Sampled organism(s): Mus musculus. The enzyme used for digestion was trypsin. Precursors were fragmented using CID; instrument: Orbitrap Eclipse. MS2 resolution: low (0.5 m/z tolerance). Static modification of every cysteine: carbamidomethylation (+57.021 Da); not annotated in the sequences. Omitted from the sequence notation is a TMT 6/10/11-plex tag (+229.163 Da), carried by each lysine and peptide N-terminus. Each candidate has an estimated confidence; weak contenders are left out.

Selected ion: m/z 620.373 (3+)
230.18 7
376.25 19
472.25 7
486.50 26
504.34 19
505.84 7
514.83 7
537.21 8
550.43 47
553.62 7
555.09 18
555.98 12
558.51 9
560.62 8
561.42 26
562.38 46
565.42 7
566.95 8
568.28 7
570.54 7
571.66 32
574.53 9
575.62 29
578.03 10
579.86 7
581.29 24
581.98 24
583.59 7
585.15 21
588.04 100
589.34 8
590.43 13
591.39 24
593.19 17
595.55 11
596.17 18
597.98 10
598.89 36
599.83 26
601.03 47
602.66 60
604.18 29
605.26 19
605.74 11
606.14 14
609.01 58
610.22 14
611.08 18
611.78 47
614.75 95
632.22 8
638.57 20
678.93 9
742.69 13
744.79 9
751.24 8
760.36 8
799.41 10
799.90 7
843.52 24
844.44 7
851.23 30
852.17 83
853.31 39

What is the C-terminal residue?
K = lysine.

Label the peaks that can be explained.
376.25	y1
504.34	y2
632.22	y3
760.36	y4
843.52	b3
486.50	b4^2
550.43	b5^2
742.69	b8^2
844.44	b3 iso1

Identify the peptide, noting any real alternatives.
QKQQQQQQK (very high)